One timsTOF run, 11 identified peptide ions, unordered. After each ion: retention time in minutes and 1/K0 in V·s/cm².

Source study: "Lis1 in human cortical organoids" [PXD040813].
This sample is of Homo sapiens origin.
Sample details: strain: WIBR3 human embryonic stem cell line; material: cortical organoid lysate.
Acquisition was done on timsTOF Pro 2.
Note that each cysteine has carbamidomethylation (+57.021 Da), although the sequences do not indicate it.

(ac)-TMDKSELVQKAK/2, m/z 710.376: 20.3 min, 1/K0 0.987
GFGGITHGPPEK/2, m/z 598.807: 18.5 min, 1/K0 0.904
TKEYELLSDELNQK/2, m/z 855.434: 45.5 min, 1/K0 1.063
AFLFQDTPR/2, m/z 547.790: 47.3 min, 1/K0 0.868
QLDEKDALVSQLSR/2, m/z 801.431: 42.6 min, 1/K0 1.003
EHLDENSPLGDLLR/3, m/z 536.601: 57.7 min, 1/K0 0.780
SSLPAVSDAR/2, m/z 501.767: 21.6 min, 1/K0 0.809
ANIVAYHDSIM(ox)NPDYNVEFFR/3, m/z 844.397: 61.2 min, 1/K0 0.912
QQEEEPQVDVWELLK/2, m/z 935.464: 75.4 min, 1/K0 1.090
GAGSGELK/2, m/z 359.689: 0.5 min, 1/K0 0.697
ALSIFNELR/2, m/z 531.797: 59.0 min, 1/K0 0.833